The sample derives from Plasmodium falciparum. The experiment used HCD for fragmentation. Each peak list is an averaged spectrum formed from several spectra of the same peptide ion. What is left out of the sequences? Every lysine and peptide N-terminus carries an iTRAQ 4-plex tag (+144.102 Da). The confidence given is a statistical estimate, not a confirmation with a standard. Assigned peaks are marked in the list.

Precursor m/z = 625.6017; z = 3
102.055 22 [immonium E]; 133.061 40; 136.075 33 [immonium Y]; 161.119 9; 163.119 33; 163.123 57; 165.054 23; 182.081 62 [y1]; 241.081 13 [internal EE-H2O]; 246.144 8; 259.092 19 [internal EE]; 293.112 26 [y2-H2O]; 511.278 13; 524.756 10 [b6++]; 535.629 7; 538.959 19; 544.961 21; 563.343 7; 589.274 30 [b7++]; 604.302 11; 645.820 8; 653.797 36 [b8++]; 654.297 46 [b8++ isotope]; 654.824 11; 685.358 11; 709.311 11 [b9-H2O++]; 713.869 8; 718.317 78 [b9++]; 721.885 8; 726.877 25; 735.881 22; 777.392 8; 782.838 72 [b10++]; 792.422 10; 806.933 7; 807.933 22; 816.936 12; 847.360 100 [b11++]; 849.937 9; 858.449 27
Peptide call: KDEEEEEEEEEY, 0.99
PTMs: only the fixed ones
Elemental formula: C72[13C]6H115N15[15N]2O36
Monoisotopic mass: 1873.7833 Da
Intensity explained: 56%
Order not fixed by the main ion series: K1-E6